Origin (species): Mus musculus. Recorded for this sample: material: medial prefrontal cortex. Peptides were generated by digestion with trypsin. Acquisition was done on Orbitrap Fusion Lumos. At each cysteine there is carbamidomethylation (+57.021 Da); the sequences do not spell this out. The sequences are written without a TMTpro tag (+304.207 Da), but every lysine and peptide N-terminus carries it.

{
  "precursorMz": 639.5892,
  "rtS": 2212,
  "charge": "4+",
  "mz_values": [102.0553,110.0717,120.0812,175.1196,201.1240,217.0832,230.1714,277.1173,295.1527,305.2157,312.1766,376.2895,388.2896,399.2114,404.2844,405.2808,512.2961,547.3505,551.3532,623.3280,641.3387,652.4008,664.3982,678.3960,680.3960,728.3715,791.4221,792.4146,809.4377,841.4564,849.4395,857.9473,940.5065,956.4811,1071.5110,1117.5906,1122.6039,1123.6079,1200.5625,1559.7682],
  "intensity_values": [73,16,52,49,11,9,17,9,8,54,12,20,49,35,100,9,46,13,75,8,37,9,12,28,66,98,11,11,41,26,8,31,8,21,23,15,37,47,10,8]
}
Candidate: VFEENKEDDLSELSHR [99%]
Modified residues: only the fixed ones
Chemical formula: C98[13C]14H177N25[15N]4O38
Protein: Protein diaphanous homolog 2 (Diaph2, O70566)
Protein positions: 378-393
Species: Mus musculus
Precursor neutral mass: 2554.328 Da
Residues the ladder does not order: N5-K6
Matched peaks: imm E = 102.06 | imm H = 110.07 | imm F = 120.08 | y1 = 175.12 | internal LS = 201.12 | internal SE = 217.08 | internal FE = 277.12 | y2-NH3 = 295.15 | cleaved tag = 305.22 | y2 = 312.18 | a1 = 376.29 | y3 = 399.21 | b1 = 404.28 | y4 = 512.30 | internal NK = 547.35 | b2 = 551.35 | y5-H2O = 623.33 | y5 = 641.34 | a3 = 652.40 | b6²⁺ = 678.40 | b3 = 680.40 | y6 = 728.37 | b4-H2O = 791.42 | internal KEDD = 792.41 | b4 = 809.44 | y7 = 841.46 | b9-NH3²⁺ = 849.44 | b9²⁺ = 857.95 | y8 = 956.48 | y9 = 1071.51 | y10 = 1200.56